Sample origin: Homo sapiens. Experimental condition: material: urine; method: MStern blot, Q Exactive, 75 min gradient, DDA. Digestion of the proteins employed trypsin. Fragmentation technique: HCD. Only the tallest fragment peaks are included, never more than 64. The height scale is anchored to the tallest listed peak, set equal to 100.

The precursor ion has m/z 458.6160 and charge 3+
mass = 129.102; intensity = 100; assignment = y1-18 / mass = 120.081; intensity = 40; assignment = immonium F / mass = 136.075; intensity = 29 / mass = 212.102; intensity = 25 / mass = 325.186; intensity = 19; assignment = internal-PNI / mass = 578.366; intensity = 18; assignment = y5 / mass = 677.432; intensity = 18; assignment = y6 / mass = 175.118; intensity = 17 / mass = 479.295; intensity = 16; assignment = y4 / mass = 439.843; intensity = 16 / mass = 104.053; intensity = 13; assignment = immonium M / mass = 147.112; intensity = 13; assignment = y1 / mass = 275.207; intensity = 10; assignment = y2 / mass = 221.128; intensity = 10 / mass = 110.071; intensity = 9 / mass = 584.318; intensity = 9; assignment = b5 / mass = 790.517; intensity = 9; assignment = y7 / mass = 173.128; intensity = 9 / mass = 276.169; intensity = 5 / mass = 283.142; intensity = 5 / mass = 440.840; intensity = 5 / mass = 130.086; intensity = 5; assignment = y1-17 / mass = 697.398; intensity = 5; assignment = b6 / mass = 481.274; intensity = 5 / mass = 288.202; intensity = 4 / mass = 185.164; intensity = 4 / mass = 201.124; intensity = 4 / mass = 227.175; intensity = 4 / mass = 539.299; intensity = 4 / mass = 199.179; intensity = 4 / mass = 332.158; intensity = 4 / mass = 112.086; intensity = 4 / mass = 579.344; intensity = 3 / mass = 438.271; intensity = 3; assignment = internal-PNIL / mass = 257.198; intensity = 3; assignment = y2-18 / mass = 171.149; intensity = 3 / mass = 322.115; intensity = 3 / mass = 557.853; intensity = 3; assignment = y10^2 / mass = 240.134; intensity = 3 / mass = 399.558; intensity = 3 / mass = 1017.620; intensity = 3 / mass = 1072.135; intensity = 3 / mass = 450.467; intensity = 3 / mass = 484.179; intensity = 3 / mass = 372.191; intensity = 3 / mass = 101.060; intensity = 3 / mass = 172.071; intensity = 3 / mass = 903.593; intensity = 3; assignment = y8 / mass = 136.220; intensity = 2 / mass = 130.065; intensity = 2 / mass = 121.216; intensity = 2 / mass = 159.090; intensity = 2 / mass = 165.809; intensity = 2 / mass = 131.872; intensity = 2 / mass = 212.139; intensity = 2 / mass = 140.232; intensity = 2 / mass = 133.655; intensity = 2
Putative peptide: MKPNILVVGFKK
How sure: 0.99
Calculated monoisotopic mass: 1372.8265 Da
Cleavages seen: 8 of 11
Source protein: Solute carrier family 12 member 3 (SLC12A3, P55017)
Location: 733-744
Organism: Homo sapiens
Measured neutral mass: 1372.826 Da
Order taken from the database: M1-K2, P3-N4, G9-F10